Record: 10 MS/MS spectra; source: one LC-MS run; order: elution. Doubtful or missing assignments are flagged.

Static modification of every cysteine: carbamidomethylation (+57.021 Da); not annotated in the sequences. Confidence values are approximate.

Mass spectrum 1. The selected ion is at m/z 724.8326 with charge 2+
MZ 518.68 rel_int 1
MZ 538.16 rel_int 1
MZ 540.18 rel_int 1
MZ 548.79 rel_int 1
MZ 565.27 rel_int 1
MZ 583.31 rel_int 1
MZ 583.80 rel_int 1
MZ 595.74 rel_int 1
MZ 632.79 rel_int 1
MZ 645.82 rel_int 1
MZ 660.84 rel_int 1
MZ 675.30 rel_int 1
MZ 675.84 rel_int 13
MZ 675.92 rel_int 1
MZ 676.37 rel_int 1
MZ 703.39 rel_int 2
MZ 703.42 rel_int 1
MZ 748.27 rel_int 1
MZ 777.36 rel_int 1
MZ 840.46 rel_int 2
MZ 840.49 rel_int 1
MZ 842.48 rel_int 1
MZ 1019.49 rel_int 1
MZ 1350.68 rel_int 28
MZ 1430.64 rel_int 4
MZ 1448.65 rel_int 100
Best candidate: ANS[+79.9663]GQAHKDEALK (prob. 0.90)
Explained intensity: 70%
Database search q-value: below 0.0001
Protein's organism: Homo sapiens
Neutral mass: 1447.651 Da
Peak annotations: [(1448.65, "precursor+"), (675.84, "precursor-H3PO4++"), (703.39, "y6+"), (840.46, "y7+"), (583.31, "y11-H3PO4++"), (538.16, "b5+"), (548.79, "y10++")]

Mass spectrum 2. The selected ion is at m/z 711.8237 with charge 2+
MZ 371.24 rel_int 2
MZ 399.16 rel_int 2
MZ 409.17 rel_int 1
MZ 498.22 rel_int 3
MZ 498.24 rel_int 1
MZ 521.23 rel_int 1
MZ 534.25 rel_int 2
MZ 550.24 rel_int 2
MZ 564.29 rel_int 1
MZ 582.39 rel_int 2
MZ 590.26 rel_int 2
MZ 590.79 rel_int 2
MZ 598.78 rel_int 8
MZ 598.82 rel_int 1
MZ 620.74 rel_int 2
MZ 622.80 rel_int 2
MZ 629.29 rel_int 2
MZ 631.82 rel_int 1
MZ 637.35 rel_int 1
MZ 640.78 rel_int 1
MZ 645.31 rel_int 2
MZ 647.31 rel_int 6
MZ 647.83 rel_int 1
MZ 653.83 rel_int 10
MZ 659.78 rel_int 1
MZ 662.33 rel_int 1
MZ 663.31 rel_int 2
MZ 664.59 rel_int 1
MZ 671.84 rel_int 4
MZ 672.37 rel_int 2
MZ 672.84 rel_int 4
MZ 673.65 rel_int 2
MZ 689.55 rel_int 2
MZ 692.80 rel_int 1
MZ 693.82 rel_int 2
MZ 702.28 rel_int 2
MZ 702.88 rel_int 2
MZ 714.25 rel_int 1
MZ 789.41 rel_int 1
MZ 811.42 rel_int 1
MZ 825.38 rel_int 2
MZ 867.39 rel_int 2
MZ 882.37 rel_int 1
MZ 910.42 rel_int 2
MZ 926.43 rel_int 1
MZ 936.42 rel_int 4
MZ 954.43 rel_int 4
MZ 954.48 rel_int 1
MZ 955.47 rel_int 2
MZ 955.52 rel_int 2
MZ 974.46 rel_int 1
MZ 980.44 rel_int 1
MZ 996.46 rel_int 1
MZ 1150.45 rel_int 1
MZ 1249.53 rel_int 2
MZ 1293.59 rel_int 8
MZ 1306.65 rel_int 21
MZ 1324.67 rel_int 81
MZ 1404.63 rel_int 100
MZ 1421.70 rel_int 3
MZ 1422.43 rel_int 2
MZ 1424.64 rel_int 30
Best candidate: EPEAASSRGS[+79.9663]PVR (prob. 0.60); EPEAASS[+79.9663]RGSPVR (prob. 0.15); EPEAAS[+79.9663]SRGSPVR (prob. 0.15)
The doubt is over which residue is modified.
Protein's organism: Homo sapiens
Neutral mass: 1421.633 Da
Peak annotations under the best match: [(1293.59, "y12+"), (598.78, "y11++"), (647.31, "y12++"), (954.43, "b10-H3PO4+"), (498.22, "b5+"), (534.25, "y10++"), (590.26, "y11-NH3++"), (371.24, "y3+"), (867.39, "b9-H2O+"), (996.46, "y9+"), (409.17, "b4-H2O+")]

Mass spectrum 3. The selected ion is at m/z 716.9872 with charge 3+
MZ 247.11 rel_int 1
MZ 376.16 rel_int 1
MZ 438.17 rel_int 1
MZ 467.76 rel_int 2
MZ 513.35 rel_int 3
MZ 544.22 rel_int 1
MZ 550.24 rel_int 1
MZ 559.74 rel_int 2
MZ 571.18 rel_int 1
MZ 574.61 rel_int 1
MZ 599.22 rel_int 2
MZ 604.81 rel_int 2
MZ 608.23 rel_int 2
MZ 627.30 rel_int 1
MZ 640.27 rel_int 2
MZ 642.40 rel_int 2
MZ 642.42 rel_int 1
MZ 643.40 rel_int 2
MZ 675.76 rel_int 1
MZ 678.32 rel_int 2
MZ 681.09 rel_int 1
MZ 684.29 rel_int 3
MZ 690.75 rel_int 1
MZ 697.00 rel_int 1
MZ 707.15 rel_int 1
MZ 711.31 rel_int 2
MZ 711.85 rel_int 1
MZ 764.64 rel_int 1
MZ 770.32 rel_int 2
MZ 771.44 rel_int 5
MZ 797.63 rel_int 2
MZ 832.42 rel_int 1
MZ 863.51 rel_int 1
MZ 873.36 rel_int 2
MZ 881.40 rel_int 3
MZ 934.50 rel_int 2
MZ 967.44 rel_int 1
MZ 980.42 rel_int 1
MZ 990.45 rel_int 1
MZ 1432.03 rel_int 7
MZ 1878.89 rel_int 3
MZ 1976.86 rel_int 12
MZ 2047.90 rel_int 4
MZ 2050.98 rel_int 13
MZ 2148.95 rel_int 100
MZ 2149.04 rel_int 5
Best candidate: TASETRS[+79.9663]EGSEYEEIPKR (prob. 0.25); TAS[+79.9663]ETRSEGSEYEEIPKR (prob. 0.20); TASETRSEGS[+79.9663]EYEEIPKR (prob. 0.20); TASET[+79.9663]RSEGSEYEEIPKR (prob. 0.10); another sequence or form (prob. 0.25)
The doubt is over which residue is modified.
Neutral mass: 2147.940 Da
Peak annotations under the best match: [(2148.95, "precursor+"), (1976.86, "y16+"), (771.44, "y6+"), (2047.90, "y17+"), (1878.89, "y16-H3PO4+"), (513.35, "y4+"), (608.23, "b11++"), (467.76, "y7++"), (934.50, "y7+"), (711.31, "precursor-NH3+++"), (599.22, "b11-H2O++"), (642.40, "y5+"), (980.42, "y16-NH3++")]

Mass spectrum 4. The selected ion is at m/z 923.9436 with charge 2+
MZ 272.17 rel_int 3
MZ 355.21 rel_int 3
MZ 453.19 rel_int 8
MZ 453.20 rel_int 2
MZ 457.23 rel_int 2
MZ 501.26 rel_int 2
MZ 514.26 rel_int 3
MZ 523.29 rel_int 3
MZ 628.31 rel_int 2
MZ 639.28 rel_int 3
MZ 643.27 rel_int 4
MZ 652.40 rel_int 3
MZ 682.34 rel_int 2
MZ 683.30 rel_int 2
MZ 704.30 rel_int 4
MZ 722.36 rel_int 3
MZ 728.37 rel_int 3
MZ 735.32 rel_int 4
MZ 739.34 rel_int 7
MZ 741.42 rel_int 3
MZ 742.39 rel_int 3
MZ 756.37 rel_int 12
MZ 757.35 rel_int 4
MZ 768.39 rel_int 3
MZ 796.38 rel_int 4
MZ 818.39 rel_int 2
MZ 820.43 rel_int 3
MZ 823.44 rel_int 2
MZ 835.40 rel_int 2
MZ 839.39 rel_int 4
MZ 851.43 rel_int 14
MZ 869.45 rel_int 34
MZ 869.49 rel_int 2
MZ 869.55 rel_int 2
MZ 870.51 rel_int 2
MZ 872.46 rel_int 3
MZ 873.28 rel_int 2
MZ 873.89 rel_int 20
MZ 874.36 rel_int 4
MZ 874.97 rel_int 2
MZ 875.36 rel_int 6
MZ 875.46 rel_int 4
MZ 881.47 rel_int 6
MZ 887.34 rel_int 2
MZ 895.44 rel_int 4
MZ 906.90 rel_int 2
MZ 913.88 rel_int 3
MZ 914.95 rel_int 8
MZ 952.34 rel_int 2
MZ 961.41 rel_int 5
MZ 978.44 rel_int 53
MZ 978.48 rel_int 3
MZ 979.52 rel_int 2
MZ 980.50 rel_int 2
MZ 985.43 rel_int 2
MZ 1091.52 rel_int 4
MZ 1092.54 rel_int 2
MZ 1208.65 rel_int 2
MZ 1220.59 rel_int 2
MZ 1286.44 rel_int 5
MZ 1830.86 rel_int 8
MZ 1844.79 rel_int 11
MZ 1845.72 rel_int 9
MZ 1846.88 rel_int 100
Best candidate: GLSQNQQIPQNSVT[+79.9663]PR (prob. 0.90)
Explained intensity: 62%
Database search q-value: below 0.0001
Protein's organism: Homo sapiens
Neutral mass: 1845.873 Da
Peak annotations: [(1846.88, "precursor+"), (978.44, "y8+"), (869.45, "b8+"), (851.43, "b8-H2O+"), (756.37, "b7+"), (453.19, "y3+"), (914.95, "precursor-H2O++"), (739.34, "b7-NH3+"), (961.41, "y8-NH3+"), (1091.52, "y9+"), (895.44, "y15++"), (735.32, "y6-H2O+"), (875.46, "precursor-H3PO4++ iso1"), (355.21, "y3-H3PO4+"), (272.17, "y2+"), (728.37, "a7+"), (639.28, "y5+"), (628.31, "b6+"), (874.97, "precursor-H3PO4++")]

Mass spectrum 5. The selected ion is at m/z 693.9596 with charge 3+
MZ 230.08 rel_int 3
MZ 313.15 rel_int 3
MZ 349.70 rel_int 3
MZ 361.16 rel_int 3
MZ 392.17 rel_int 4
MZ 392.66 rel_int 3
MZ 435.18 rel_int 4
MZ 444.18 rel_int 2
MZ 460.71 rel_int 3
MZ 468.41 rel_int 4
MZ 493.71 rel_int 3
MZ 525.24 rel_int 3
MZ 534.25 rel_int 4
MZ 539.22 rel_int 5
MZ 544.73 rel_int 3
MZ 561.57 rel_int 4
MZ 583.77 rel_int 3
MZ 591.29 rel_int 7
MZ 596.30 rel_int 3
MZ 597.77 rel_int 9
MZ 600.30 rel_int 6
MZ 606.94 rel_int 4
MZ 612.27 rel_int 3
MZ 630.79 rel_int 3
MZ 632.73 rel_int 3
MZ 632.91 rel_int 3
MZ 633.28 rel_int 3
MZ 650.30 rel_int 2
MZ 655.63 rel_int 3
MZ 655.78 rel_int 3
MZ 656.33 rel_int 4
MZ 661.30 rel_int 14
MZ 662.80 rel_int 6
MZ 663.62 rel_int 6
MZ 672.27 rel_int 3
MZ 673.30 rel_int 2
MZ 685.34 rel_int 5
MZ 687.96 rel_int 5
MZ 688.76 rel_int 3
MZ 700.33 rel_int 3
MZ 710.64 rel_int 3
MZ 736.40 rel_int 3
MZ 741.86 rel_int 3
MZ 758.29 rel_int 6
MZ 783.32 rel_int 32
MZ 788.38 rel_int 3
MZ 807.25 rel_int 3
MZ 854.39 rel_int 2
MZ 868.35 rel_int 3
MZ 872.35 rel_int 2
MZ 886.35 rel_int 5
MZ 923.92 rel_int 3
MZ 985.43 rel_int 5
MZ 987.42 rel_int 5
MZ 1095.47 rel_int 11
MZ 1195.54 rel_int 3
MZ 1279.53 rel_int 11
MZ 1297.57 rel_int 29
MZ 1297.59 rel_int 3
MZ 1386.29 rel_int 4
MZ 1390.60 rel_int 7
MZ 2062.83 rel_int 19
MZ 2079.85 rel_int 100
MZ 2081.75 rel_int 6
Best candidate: GPHS[+79.9663]PQVPSQVQS[+79.9663]PMTSR (prob. 0.85); another sequence or form (prob. 0.15)
Explained intensity: 39%
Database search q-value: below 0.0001
Protein's organism: Homo sapiens
Neutral mass: 2078.857 Da
Peak annotations: [(783.32, "b7+"), (1297.57, "y11+"), (661.30, "precursor-H3PO4+++"), (1095.47, "b10+"), (1279.53, "y11-H2O+"), (597.77, "b11++"), (591.29, "y5+"), (600.30, "y11-H3PO4++"), (758.29, "y6+"), (886.35, "y7+"), (539.22, "b10-H2O++"), (685.34, "b7-H3PO4+"), (985.43, "y8+"), (687.96, "precursor-H2O+++"), (392.17, "b7++"), (788.38, "y7-H3PO4+"), (868.35, "y7-H2O+"), (361.16, "b4-H3PO4+"), (313.15, "int(PSQ)")]

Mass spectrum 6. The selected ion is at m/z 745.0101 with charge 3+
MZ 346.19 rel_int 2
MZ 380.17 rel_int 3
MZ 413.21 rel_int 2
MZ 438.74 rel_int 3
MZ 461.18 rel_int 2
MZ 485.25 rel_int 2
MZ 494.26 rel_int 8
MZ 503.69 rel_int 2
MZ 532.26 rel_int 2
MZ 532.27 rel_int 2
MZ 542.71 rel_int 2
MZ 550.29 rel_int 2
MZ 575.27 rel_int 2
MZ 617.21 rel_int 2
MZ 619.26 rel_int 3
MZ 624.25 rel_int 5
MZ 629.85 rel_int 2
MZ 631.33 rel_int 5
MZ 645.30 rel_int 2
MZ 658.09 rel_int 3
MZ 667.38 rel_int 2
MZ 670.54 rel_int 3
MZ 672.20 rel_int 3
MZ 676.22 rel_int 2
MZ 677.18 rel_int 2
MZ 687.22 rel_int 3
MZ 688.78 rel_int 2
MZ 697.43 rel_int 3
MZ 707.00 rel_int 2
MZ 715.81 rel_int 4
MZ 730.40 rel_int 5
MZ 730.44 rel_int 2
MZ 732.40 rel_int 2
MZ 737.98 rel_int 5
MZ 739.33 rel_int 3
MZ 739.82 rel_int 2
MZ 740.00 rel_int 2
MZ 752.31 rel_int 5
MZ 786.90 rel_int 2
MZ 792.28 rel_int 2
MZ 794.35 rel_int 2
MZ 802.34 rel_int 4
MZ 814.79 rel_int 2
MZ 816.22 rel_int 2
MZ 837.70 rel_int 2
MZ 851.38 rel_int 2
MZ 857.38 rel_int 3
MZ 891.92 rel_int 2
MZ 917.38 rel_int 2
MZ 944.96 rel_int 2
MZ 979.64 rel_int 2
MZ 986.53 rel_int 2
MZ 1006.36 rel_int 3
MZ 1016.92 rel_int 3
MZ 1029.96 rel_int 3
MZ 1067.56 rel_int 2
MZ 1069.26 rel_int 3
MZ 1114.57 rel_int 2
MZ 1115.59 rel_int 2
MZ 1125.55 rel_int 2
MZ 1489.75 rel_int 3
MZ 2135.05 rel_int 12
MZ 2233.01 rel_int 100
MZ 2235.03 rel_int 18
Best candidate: HKS[+79.9663]DNETNLQQQVVWGNR (prob. 0.55); HKSDNET[+79.9663]NLQQQVVWGNR (prob. 0.45)
The doubt is over which residue is modified.
Protein's organism: Homo sapiens
Neutral mass: 2232.008 Da
Peak annotations under the best match: [(2233.01, "precursor+"), (624.25, "b10++"), (730.40, "y6+"), (631.33, "y5+"), (752.31, "b12++"), (1006.36, "b8+"), (1029.96, "b17++"), (739.33, "precursor-NH3+++"), (794.35, "b7-H3PO4+"), (1114.57, "y9+"), (851.38, "b14++"), (503.69, "b8++"), (346.19, "y3+"), (575.27, "b10-H3PO4++"), (986.53, "y8+"), (891.92, "y15-H2O++"), (485.25, "y8-NH3++"), (532.26, "y4+")]

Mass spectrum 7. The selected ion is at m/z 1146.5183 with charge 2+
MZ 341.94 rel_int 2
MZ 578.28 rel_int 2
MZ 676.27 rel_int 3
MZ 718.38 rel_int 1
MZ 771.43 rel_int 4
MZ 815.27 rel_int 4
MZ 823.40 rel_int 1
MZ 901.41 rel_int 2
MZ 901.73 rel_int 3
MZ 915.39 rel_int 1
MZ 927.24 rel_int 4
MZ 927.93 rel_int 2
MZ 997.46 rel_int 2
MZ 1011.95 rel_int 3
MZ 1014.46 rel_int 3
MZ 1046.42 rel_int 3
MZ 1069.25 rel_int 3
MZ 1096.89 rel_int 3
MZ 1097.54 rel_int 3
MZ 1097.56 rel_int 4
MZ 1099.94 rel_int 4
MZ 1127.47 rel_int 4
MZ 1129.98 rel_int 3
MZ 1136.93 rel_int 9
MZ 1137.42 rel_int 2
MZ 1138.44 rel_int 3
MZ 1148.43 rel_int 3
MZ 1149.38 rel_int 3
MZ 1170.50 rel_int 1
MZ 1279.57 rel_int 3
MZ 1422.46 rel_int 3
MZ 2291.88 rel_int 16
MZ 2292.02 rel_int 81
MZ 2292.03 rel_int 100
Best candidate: TPAAPAS[+79.9663]PAAVPSEGSGGSTTGWR (prob. 0.60); another sequence or form (prob. 0.40)
Neutral mass: 2291.022 Da
Peak annotations: [(2292.03, "precursor+"), (1097.54, "precursor-H3PO4++"), (676.27, "b7+"), (1011.95, "y21++"), (1014.46, "b11+"), (578.28, "b7-H3PO4+"), (915.39, "b10+")]

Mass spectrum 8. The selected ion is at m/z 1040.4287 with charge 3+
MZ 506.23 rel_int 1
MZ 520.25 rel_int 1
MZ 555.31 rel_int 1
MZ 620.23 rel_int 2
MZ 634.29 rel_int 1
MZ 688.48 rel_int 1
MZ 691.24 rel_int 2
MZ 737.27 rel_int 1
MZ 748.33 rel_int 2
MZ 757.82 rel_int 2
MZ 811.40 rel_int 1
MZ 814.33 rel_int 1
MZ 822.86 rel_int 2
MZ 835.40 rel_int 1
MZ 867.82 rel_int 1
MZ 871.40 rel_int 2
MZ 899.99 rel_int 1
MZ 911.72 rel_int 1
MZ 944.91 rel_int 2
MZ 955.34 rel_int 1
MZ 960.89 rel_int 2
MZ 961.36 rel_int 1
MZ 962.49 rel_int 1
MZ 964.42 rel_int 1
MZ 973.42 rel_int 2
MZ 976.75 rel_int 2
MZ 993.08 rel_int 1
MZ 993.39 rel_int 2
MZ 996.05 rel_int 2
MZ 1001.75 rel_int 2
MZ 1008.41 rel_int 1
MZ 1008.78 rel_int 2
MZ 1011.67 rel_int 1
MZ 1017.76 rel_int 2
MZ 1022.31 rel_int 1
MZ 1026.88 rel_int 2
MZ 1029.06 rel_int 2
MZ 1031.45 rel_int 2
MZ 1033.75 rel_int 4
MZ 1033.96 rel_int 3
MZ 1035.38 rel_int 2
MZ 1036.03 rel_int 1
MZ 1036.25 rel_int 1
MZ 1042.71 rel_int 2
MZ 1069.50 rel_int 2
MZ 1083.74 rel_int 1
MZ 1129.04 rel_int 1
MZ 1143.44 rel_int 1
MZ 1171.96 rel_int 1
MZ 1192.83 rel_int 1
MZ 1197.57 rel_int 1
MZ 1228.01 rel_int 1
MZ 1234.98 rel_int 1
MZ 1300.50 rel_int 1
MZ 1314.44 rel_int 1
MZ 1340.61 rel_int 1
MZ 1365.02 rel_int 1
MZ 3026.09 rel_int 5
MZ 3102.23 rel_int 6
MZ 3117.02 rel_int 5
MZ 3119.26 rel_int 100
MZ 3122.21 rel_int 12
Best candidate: LEDS[+79.9663]EVRSVASNQS[+79.9663]EMEFSSLQDM[+15.9949]PK (prob. 0.30); LEDS[+79.9663]EVRSVASNQSEMEFS[+79.9663]SLQDM[+15.9949]PK (prob. 0.20); LEDS[+79.9663]EVRSVASNQSEMEFSS[+79.9663]LQDM[+15.9949]PK (prob. 0.05); LEDSEVRS[+79.9663]VASNQS[+79.9663]EMEFSSLQDM[+15.9949]PK (prob. 0.05); another sequence or form (prob. 0.40)
The doubt is over which residue is modified.
Neutral mass: 3118.264 Da
Peak annotations under the best match: [(3119.26, "precursor+"), (748.33, "b13++"), (1143.44, "b19++"), (506.23, "y4+"), (1365.02, "b23++"), (1234.98, "b21-NH3++"), (634.29, "y5+"), (811.40, "b7-H3PO4+"), (1197.57, "y10+")]

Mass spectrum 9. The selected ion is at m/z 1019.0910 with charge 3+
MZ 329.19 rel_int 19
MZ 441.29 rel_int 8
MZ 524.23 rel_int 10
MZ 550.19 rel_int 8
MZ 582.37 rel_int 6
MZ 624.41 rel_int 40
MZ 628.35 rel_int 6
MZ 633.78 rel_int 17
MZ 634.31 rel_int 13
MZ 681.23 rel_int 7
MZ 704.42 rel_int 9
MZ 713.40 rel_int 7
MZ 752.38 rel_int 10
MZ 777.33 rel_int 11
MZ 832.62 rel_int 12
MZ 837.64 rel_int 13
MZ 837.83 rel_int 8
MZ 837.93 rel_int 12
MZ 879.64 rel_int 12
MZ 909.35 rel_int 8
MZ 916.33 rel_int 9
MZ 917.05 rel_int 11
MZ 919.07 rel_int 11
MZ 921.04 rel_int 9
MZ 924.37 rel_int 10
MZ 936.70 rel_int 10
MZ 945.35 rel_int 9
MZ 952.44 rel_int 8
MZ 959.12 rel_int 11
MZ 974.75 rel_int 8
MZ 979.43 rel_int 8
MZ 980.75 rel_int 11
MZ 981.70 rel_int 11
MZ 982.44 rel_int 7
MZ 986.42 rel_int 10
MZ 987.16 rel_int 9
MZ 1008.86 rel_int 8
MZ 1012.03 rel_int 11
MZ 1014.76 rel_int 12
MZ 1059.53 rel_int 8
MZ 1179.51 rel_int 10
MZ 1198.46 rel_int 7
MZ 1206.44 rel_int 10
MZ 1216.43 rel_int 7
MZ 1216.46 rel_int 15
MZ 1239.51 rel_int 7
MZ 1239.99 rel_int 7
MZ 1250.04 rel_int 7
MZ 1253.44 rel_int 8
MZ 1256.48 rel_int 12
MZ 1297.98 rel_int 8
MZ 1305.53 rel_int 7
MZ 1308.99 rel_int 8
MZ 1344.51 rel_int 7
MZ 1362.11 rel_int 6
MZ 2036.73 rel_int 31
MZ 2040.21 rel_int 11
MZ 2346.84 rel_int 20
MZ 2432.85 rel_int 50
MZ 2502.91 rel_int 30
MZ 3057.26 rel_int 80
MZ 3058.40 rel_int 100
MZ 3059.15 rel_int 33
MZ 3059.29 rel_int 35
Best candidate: LAALALASS[+79.9663]ENSSST[+79.9663]PEECEEMSEKPK (prob. 0.10); LAALALASSENS[+79.9663]SST[+79.9663]PEECEEMSEKPK (prob. 0.10); LAALALAS[+79.9663]SENSSST[+79.9663]PEECEEMSEKPK (prob. 0.05); another sequence or form (prob. 0.75)
The doubt is over which residue is modified.
Neutral mass: 3054.251 Da
Peak annotations under the best match: [(624.41, "b7+"), (2502.91, "y21+"), (633.78, "y10++"), (924.37, "y15++"), (986.42, "precursor-H3PO4+++"), (1216.43, "y20++")]

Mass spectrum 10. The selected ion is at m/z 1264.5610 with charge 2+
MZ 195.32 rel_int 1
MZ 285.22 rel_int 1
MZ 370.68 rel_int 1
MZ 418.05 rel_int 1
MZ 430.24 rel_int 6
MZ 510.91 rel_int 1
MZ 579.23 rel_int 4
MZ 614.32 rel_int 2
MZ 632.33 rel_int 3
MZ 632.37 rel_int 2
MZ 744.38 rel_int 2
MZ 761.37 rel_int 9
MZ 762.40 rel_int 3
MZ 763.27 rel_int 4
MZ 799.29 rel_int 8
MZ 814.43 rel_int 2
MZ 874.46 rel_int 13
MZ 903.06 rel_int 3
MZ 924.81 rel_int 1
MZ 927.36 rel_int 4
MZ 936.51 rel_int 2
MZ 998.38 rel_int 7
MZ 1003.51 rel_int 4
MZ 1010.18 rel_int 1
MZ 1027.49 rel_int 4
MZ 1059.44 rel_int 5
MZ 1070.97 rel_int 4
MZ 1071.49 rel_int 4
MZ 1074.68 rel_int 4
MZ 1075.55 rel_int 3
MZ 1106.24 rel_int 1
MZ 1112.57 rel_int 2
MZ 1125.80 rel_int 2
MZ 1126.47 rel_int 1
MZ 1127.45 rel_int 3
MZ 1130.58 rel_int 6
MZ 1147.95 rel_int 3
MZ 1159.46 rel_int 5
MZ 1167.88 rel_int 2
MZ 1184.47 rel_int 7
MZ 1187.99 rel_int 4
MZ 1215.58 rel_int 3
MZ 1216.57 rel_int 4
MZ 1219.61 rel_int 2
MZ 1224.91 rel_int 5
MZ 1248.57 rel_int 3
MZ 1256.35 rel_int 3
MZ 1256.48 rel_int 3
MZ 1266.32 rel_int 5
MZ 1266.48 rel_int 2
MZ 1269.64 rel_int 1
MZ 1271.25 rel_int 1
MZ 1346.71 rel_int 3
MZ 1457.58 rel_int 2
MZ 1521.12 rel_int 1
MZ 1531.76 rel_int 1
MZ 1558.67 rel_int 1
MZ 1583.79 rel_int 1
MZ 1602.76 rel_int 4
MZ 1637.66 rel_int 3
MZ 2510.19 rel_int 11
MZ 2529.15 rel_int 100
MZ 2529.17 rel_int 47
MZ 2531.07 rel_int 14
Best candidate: ELFIEEIQAGSQGQAGASDS[+79.9663]PSAR (prob. 0.80); ELFIEEIQAGSQGQAGAS[+79.9663]DSPSAR (prob. 0.10)
The doubt is over which residue is modified.
Protein's organism: Homo sapiens
Neutral mass: 2527.107 Da
Peak annotations under the best match: [(874.46, "b7+"), (761.37, "b6+"), (799.29, "y7+"), (998.38, "y10+"), (430.24, "y4+"), (1130.58, "b10+"), (927.36, "y9+"), (579.23, "y5-H2O+"), (632.33, "b5+"), (1637.66, "y17-NH3+"), (1215.58, "precursor-H3PO4++"), (614.32, "b5-H2O+"), (1112.57, "b10-H2O+"), (1126.47, "y11+"), (1583.79, "b15-H2O+")]

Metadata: Source species: Homo sapiens. Sample details: strain: HEK293T; material: cell lysate; extract: TiO2 phosphopeptide enrichment; genotype: GFP only (control). Proteins were proteolysed with trypsin.